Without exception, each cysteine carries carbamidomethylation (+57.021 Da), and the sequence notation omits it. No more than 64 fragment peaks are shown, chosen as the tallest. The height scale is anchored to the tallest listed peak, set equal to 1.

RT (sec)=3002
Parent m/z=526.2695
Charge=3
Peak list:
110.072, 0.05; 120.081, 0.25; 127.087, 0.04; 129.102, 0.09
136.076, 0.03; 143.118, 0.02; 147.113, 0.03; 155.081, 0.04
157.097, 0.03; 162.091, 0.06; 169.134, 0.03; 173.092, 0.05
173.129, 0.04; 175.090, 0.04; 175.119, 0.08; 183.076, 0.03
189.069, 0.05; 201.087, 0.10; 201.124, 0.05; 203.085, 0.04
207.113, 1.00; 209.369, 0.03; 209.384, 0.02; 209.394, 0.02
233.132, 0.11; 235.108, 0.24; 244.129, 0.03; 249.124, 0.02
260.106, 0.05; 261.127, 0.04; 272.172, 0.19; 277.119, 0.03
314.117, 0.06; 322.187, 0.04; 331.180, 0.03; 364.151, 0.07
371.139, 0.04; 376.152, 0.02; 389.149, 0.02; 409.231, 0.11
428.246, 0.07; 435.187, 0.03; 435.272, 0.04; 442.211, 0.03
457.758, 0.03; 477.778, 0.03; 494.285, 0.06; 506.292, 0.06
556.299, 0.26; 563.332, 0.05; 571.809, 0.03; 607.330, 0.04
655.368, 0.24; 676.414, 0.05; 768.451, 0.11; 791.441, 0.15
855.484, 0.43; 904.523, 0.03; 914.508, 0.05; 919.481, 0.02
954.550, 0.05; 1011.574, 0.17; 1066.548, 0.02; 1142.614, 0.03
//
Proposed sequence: SFEAMGVSLVFHPR
Reliability: high, 99%
Calculated monoisotopic mass: 1575.7868 Da | Mass error: -0.1 ppm | Cleavages seen: 12 of 13 | Precursor neutral mass: 1575.787 Da
Explained peaks: 207.11: a2 | 855.48: y7 | 556.30: y4 | 120.08: immonium F | 235.11: b2 | 655.37: y5 | 272.17: y2 | 1011.57: y9 | 768.45: y6 | 409.23: y3 | 201.09: EA internal | 129.10: GV-CO internal | 175.12: y1 | 428.25: y7++ | 364.15: b3 | 506.29: y9++ | 260.11: AMG internal | 173.09: EA-CO internal | 189.07: MG internal | 954.55: y8 | 110.07: immonium H | 201.12: SL internal | 173.13: SL-CO internal | 175.09: AM-CO internal | 607.33: y11++ | 203.09: AM internal | 435.19: b4 | 277.12: FE internal | 571.81: y10++ | 183.08: EA-H2O internal | 1142.61: y10 | 157.10: GV internal | 477.78: y8++ | 244.13: GVS internal | 249.12: FE-CO internal | 389.15: EAMG internal

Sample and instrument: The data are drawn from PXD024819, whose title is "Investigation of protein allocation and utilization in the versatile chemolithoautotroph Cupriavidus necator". Species: Cupriavidus necator H16. The proteins had been digested by trypsin. Instrument: Q Exactive HF, HCD.